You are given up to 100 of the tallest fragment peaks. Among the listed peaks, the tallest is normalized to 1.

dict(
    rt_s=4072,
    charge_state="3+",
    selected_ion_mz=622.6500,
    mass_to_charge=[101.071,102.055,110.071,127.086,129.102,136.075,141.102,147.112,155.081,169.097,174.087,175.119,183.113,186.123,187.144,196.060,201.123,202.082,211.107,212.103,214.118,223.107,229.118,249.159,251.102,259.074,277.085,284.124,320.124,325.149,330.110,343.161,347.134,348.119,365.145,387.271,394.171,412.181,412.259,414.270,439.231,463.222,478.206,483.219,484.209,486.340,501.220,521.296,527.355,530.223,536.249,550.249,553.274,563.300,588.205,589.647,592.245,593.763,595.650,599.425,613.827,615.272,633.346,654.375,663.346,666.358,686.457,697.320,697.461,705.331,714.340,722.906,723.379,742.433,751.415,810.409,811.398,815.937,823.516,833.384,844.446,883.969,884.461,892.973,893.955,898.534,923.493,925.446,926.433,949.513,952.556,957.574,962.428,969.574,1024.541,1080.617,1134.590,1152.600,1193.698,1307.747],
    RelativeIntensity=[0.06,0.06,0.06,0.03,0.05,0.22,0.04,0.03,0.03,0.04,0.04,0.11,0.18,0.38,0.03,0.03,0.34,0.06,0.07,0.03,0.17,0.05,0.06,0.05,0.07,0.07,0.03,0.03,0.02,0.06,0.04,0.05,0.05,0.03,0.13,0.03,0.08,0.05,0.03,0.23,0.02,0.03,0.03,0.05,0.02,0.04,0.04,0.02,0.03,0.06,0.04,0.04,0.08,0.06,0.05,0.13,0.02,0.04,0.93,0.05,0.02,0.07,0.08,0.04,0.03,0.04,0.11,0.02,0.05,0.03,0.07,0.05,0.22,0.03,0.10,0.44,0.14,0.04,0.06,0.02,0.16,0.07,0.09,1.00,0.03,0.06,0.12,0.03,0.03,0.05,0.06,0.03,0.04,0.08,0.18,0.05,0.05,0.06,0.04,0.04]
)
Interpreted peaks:
175.119 → y1
439.231 → y3
553.274 → y4
666.358 → y5
723.379 → y6
810.409 → y7
923.493 → y8
1024.541 → y9
1152.600 → y10
214.118 → b2
343.161 → b3
615.272 → b6
714.340 → b7
536.249 → y4-NH3
1134.590 → y10-H2O
325.149 → b3-H2O
412.181 → b4-H2O
483.219 → b5-H2O
697.320 → b7-NH3
186.123 → a2
101.071 → imm(Q)
102.055 → imm(E)
136.075 → imm(Y)
Best match: NVESANVQTLSGLNTYR
Confidence: possible, 50%
Runners-up: NVESANVQTISGLNTYR [possible, 50%]
Likely interfering peptide: EVNSYIPGEGHNLQEHSIVLVR [z=4] - b2 229.118, y3 387.271, y4 486.340, y5 599.425, y6 686.457, y7 823.516, y8 952.556, y9 1080.617, y10 1193.698, y11 1307.747

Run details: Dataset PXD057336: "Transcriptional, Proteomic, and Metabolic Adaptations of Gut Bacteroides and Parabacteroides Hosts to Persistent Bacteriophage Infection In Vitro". The digest was prepared with trypsin. Fragmentation was carried out by HCD, with Orbitrap Exploris 480 as the instrument.